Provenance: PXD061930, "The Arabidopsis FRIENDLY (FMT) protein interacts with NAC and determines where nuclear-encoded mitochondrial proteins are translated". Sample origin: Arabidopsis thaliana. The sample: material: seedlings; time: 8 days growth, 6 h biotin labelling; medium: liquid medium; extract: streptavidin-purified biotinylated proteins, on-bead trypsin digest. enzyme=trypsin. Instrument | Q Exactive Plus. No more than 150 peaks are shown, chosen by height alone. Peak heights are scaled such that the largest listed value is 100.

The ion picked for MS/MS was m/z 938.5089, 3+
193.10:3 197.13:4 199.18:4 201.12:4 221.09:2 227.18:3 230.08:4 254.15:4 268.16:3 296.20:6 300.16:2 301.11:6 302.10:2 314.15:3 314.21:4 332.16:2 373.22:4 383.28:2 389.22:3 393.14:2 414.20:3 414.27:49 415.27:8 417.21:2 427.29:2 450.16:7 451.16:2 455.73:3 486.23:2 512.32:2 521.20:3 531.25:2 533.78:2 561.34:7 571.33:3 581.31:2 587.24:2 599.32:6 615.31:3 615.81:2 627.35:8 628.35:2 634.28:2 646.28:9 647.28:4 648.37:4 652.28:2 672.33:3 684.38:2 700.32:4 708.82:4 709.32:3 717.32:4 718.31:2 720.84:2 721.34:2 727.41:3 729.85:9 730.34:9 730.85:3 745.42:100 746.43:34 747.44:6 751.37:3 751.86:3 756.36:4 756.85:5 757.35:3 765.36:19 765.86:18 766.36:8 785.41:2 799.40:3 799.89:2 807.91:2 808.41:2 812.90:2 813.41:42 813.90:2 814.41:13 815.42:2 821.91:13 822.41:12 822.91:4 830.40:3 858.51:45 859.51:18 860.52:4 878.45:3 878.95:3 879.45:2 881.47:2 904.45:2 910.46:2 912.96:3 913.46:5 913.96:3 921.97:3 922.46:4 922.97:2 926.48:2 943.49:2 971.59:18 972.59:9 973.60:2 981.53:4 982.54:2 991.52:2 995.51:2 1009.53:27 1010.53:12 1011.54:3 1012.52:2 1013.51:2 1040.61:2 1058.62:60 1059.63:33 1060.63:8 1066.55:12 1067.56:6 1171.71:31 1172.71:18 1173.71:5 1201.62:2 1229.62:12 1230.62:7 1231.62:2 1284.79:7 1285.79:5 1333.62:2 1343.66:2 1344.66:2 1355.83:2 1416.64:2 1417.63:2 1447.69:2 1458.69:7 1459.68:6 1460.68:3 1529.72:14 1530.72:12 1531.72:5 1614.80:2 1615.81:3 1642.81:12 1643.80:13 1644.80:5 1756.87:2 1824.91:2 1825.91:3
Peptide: ILREDGEPVGYNDALISILPSFPGIK (0.99)
Modifications: none; Elemental formula: C129H205N31O39; Backbone bonds with an ion: 20 of 25; Measured neutral mass: 2812.505 Da; Residues whose order the peaks leave open: G6-E7, P23-K26
Fragment matches:
414.27,y4
561.34,y5 +F
648.37,y6 +S
745.42,y7 +P
373.22,y7^2
858.51,y8 +L
971.59,y9 +I
1058.62,y10 +S
1171.71,y11 +I
1284.79,y12 +L
1355.83,y13 +A
227.18,b2 +IL
383.28,b3 +R
512.32,b4 +E
627.35,b5 +D
813.41,b7 +GE
910.46,b8 +P
455.73,b8^2
1009.53,b9 +V
1066.55,b10 +G
533.78,b10^2
1229.62,b11 +Y
615.31,b11^2
1343.66,b12 +N
672.33,b12^2
1458.69,b13 +D
729.85,b13^2
1529.72,b14 +A
765.36,b14^2
1642.81,b15 +L
821.91,b15^2
878.45,b16^2 +I
921.97,b17^2 +S
727.41,y7-H2O
1040.61,y10-H2O
991.52,b9-H2O
720.84,b13-H2O^2
721.34,b13-NH3^2
756.36,b14-H2O^2
756.85,b14-NH3^2
812.90,b15-H2O^2
1824.91,b17-H2O
1825.91,b17-NH3
912.96,b17-H2O^2
913.46,b17-NH3^2
199.18,a2
785.41,a7
981.53,a9
1201.62,a11
1614.80,a15
193.10,internal GY-CO
197.13,internal PV
201.12,internal IS
221.09,internal GY
230.08,internal ND
254.15,internal PVG
268.16,internal PGI
296.20,internal LIS-H2O
300.16,internal DAL
301.11,internal NDA
302.10,internal EDG
314.15,internal PSF-H2O
314.21,internal LIS
332.16,internal PSF
393.14,internal YND
414.20,internal NDAL
427.29,internal LISI
450.16,internal GYND
486.23,internal PSFPG
531.25,internal PVGYN
599.32,internal PSFPGI
646.28,internal PVGYND
415.27,y4 M+1
615.81,b11^2 M+1
628.35,b5 M+1
647.28,internal PVGYND M+1
730.34,b13^2 M+1
730.85,b13^2 M+2
746.43,y7 M+1
757.35,b14-NH3^2 M+1
765.86,b14^2 M+1
766.36,b14^2 M+2
814.41,b7 M+1
815.42,b7 M+2
822.41,b15^2 M+1
822.91,b15^2 M+2
859.51,y8 M+1
860.52,y8 M+2
878.95,b16^2 M+1
879.45,b16^2 M+2
913.96,b17-NH3^2 M+1
922.46,b17^2 M+1
922.97,b17^2 M+2
972.59,y9 M+1
973.60,y9 M+2
982.54,a9 M+1
1010.53,b9 M+1
1011.54,b9 M+2
1059.63,y10 M+1
1060.63,y10 M+2
1067.56,b10 M+1
1172.71,y11 M+1
1173.71,y11 M+2
1230.62,b11 M+1
1231.62,b11 M+2
1285.79,y12 M+1
1344.66,b12 M+1
1459.68,b13 M+1
1460.68,b13 M+2
1530.72,b14 M+1
1531.72,b14 M+2
1615.81,a15 M+1
1643.80,b15 M+1
1644.80,b15 M+2